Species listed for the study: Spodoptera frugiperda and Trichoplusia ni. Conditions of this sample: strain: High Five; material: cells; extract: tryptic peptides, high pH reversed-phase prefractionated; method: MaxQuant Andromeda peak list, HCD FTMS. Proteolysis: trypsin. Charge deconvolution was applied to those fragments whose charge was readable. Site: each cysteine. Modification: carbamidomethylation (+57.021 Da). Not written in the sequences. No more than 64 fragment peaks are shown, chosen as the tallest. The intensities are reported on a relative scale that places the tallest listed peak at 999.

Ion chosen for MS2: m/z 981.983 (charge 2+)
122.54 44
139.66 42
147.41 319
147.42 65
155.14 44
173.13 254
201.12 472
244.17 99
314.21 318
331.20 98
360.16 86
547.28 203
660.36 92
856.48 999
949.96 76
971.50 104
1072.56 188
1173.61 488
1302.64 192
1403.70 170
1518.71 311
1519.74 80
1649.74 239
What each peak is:
244.17	y2
331.20	y3
547.28	y5
660.36	y6
856.48	y8
971.50	y9
1072.56	y10
1173.61	y11
1302.64	y12
1403.70	y13
1518.71	y14
1649.74	y15
201.12	b2
314.21	b3
173.13	a2
360.16	internal IMD
Top hit: SLIMDTETTDPVLSESPK
Reliability: 99%
Theoretical neutral mass: 1961.9503 Da
Intensity explained: 87%
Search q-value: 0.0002
Protein: Kinesin-related protein 4-like (LOC113502691, A0A7E5WHH8)
Location: 361-378
Residues whose order the peaks leave open: S1-L2, P11-V12, S14-E15, P17-K18